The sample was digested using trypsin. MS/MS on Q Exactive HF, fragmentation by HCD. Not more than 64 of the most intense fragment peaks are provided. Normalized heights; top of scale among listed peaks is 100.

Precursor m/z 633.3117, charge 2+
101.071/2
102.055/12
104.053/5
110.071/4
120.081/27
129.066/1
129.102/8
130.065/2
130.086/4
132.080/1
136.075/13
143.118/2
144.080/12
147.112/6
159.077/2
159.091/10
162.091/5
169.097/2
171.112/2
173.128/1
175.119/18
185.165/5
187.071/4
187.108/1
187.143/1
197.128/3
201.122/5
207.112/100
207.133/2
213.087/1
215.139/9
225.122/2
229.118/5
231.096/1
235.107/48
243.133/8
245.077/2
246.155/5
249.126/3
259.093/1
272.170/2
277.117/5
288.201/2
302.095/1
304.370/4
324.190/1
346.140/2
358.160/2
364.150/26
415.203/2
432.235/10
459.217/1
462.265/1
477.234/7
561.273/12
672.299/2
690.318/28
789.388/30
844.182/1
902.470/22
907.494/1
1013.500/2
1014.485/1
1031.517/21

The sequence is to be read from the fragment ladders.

The precursor has m/z 633.3117 and charge 2+, which gives a neutral mass of 1264.609 Da.

y ladder, read from the C-terminal end, beginning with water plus a proton (19.018):
y1 175.119: +156.101 = R
y2 246.155: +71.036 = A
y3 432.235: +186.080 = W
y4 561.273: +129.038 = E
y5 690.318: +129.045 = E
y6 789.388: +99.070 = V
y7 902.470: +113.082 = L/I
y8 1031.517: +129.047 = E
From the last y ion to the whole peptide (MH+): 234.10 = maybe A + Y, or F + S, or H + P; order not shown

Series: b; read from: N-terminus; start: a proton (1.007):
b2 235.107: +234.100 = maybe A + Y, or F + S, or H + P; order not shown
b3 364.150: +129.043 = E
b4 477.234: +113.084 = L/I

The steps fix (234.100 Da)ELVEEWAR, where a mass stands for residues that they leave open. L = Leu or Ile.

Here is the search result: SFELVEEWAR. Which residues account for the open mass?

234.100 = SF (calculated 234.100)
The peptide's calculated mass is 1264.609 Da.

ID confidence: 99%
Labelled peaks: 207.112 a2; 235.107 b2; 789.388 y6; 690.318 y5; 120.081 F immonium; 364.150 b3; 902.470 y7; 1031.517 y8; 175.119 y1; 102.055 E immonium; 561.273 y4; 432.235 y3; 159.091 W immonium; 215.139 internal EL-28; 243.133 internal EL; 477.234 b4; 229.118 internal VE; 277.117 internal FE; 246.155 y2; 201.122 internal VE-28; 1013.500 y8-18; 346.140 b3-18; 225.122 internal EL-18; 358.160 internal VEE; 259.093 internal EE; 231.096 internal EE-28; 1014.485 y8-17